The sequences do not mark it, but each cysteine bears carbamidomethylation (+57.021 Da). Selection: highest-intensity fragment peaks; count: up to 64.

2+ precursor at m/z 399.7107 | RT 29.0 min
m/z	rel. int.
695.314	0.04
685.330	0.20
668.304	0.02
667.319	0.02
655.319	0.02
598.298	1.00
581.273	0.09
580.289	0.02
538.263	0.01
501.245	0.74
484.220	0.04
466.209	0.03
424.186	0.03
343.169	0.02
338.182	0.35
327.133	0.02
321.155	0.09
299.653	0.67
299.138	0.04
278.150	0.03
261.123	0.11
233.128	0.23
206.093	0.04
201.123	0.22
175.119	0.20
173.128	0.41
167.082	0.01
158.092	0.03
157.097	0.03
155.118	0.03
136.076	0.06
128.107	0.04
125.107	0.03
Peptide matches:
  ISPYYR - 99%
Calculated mass: 797.4072 Da
Precursor mass error: -0.4 ppm
Intensity explained: 93%
Backbone bonds with an ion: 5 of 5
Fragment annotation: {"Y immonium": 136.076, "y1-NH3+": 158.092, "a2+": 173.128, "y1+": 175.119, "b2+": 201.123, "int(PY-CO)": 233.128, "int(PY)": 261.123, "int(YY-CO)": 299.138, "y4++": 299.653, "y2-NH3+": 321.155, "int(YY)": 327.133, "y2+": 338.182, "y5++": 343.169, "int(PYY)": 424.186, "y3-NH3+": 484.220, "y3+": 501.245, "y4-H2O+": 580.289, "y4-NH3+": 581.273, "y4+": 598.298, "y5-H2O+": 667.319, "y5-NH3+": 668.304, "y5+": 685.330}

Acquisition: This sample is of Homo sapiens origin. Fragmentation mode: HCD.